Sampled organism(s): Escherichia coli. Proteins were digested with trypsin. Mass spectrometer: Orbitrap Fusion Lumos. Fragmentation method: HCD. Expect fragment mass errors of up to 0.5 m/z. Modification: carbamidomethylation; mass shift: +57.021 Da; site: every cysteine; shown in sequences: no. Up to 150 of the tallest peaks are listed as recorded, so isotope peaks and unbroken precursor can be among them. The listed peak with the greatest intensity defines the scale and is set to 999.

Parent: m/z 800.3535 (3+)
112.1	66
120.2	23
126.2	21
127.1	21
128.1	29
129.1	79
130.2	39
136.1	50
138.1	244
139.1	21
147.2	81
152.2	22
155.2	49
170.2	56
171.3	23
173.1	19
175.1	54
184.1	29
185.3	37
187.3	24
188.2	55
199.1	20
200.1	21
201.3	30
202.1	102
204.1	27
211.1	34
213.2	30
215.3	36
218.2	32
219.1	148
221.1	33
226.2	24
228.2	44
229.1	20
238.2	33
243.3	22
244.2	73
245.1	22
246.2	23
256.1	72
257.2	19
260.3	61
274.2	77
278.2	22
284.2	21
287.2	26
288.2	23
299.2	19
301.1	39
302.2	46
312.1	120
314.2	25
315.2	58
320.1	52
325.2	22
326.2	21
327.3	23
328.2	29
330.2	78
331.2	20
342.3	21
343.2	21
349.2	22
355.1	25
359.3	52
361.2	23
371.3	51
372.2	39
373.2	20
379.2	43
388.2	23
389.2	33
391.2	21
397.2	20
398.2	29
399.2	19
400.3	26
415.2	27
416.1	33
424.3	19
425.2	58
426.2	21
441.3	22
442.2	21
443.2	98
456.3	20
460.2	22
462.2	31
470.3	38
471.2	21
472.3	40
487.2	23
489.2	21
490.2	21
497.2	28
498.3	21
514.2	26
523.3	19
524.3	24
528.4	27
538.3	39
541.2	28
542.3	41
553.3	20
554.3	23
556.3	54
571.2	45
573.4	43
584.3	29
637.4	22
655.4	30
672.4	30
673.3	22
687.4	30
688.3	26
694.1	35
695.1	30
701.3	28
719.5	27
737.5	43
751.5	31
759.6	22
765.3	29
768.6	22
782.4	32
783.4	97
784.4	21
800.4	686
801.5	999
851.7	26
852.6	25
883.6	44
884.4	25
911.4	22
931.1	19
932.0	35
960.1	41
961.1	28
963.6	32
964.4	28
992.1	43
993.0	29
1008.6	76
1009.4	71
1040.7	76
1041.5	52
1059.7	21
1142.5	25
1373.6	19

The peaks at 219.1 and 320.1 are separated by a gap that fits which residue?
The difference is 101.0, which corresponds to threonine (T), residue mass 101.0.

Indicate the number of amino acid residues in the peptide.
21 residues in total.

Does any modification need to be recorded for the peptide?
Yes, it has oxidation on M2 and oxidation on M17.

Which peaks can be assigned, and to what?
y1 = 147.2; y2 = 260.3; y3 = 389.2; y6 = 765.3; y12^2 = 719.5; y13^2 = 783.4; y15^2 = 883.6; y16^2 = 963.6; y17^2 = 992.1; y18^2 = 1040.7; b2 = 219.1; b3 = 320.1; y1-18 = 129.1; b3-18 = 302.2

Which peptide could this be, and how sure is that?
{"AM(ox)TPGCTVQACGLRDNM(ox)DELK": "99%"}

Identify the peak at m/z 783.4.
m/z 783.4: y13^2, the last 13 residues (QACGLRDNMDELK), charge 2+.

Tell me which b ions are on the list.
b2 and b3.

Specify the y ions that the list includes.
y1, y2, y3, y6, y12, y13, y15, y16, y17 and y18.

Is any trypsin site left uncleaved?
1 missed, following R14.